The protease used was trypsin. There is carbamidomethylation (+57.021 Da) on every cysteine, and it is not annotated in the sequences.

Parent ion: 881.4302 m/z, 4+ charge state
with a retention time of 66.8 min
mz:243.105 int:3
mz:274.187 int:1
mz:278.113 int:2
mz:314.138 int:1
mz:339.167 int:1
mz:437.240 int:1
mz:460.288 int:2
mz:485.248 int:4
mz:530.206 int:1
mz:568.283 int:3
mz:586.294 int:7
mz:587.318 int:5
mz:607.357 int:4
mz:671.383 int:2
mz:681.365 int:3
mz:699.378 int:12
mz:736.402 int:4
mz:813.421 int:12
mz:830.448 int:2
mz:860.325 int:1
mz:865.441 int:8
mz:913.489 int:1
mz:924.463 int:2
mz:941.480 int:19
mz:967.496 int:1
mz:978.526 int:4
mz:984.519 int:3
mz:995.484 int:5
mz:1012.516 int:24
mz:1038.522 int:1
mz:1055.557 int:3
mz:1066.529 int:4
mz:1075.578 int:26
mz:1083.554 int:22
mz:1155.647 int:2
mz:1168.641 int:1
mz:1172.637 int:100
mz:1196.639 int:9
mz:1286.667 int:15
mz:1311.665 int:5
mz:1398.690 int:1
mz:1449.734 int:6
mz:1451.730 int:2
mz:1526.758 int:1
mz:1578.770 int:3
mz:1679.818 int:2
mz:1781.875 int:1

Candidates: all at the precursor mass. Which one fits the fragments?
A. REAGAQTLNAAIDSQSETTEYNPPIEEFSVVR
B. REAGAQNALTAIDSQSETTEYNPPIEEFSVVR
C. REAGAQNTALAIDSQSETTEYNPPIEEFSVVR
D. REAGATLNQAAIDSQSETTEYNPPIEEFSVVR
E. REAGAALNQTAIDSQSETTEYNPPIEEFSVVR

Select D (REAGATLNQAAIDSQSETTEYNPPIEEFSVVR).

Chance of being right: 99%
Peaks accounted for:
ion	m/z
y2	274.187
int YN	278.113
int PPIE	437.240
y4	460.288
b5	485.248
b6-H2O	568.283
b6	586.294
y5	607.357
a7	671.383
b7-H2O	681.365
b7	699.378
y6	736.402
b8	813.421
y7	865.441
a9	913.489
b9	941.480
y8	978.526
a10	984.519
b10-NH3	995.484
b10	1012.516
a11	1055.557
b11-NH3	1066.529
y9	1075.578
b11	1083.554
a12	1168.641
y10	1172.637
b12	1196.639
y11	1286.667
b13	1311.665
b14	1398.690
y12	1449.734
b15	1526.758
y13	1578.770
y14	1679.818